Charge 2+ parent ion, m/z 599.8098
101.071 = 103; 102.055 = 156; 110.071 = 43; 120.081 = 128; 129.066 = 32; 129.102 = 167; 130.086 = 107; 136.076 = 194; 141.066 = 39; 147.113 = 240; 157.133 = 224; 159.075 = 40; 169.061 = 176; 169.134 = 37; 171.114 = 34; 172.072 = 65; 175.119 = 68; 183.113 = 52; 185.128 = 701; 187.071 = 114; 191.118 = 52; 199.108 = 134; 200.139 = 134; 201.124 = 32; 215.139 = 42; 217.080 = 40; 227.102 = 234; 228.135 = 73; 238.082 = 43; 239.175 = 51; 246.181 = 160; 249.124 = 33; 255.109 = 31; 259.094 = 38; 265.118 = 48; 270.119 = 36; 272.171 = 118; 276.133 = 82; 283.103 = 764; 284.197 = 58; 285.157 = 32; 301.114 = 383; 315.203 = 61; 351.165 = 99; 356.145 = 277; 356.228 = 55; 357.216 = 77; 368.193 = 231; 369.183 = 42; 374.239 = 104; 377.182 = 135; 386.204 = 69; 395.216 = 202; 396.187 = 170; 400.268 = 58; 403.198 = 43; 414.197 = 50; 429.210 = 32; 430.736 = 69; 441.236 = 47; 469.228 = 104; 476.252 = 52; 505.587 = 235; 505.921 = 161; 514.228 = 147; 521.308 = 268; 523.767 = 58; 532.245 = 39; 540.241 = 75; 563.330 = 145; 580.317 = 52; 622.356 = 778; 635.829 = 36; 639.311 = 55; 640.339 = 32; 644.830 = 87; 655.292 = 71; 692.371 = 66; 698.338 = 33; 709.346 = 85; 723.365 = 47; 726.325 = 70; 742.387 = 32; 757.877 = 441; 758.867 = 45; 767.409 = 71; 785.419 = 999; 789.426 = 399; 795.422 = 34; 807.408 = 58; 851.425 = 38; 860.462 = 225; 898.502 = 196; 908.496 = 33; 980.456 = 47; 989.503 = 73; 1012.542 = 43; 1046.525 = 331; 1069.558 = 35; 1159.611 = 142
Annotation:
101.071 → imm(Q)
102.055 → a1
120.081 → imm(F)
129.102 → y1-H2O
130.086 → y1-NH3
136.076 → imm(Y)
147.113 → y1
159.075 → a2
169.061 → b2-H2O
172.072 → internal-GN
187.071 → b2
200.139 → internal-NL-CO
228.135 → internal-NL
246.181 → y2
249.124 → internal-TF
265.118 → internal-YT
276.133 → internal-FQ
283.103 → b3-H2O
285.157 → internal-GNL
301.114 → b3
356.228 → y3-H2O
357.216 → y3-NH3
374.239 → y3
377.182 → internal-TFQ
386.204 → a4
396.187 → b4-H2O
414.197 → b4
476.252 → internal-TFQV
521.308 → y4
540.241 → internal-YTFQ
622.356 → y5
767.409 → y6-H2O
785.419 → y6
898.502 → y7
1012.542 → y8
1069.558 → y9
Suggested sequence: EGNLYTFQVK (0.99)
Theoretical neutral mass: 1197.6030 Da
Precursor error: +1.7 ppm
Explained intensity: 49%
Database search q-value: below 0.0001
Residues the ladder does not order: none
Likely co-fragmented peptide: IAVPEELGEAPEYKPR [z=3] - y1 175.119, b2 185.128, y2 272.171, b3 284.197, y3 400.268, y4 563.330, y5 692.371, y6 789.426, y7 860.462, y8 989.503, y9 1046.525, y10 1159.611

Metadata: The digestion used trypsin. Note that the data were acquired on Orbitrap Exploris 480 with HCD fragmentation.